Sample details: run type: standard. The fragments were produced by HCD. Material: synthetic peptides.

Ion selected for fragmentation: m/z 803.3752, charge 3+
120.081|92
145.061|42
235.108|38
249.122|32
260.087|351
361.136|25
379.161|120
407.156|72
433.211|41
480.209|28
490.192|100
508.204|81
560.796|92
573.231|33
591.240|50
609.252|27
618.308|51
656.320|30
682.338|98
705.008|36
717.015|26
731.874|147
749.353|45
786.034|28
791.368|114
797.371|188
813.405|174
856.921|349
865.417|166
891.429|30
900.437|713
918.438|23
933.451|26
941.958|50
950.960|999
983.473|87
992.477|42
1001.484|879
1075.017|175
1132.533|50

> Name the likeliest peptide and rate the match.
SGDFTTSSYVQDRVPSYSQGAR, probability 99%

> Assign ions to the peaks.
{"120.081": "imm F", "145.061": "b2", "249.122": "FT internal", "260.087": "b3", "379.161": "a4", "407.156": "b4", "433.211": "y8²⁺", "480.209": "a5", "490.192": "b5-H2O", "508.204": "b5", "560.796": "y10²⁺", "591.240": "b6-H2O", "609.252": "b6", "618.308": "y11²⁺", "682.338": "y12²⁺", "717.015": "y19³⁺", "731.874": "y13²⁺", "797.371": "parent-H2O³⁺", "813.405": "y14²⁺", "856.921": "y15²⁺", "865.417": "y8", "891.429": "y16-H2O²⁺", "900.437": "y16²⁺", "941.958": "y17-H2O²⁺", "950.960": "y17²⁺", "992.477": "y18-H2O²⁺", "1001.484": "y18²⁺", "1075.017": "y19²⁺", "1132.533": "y20²⁺"}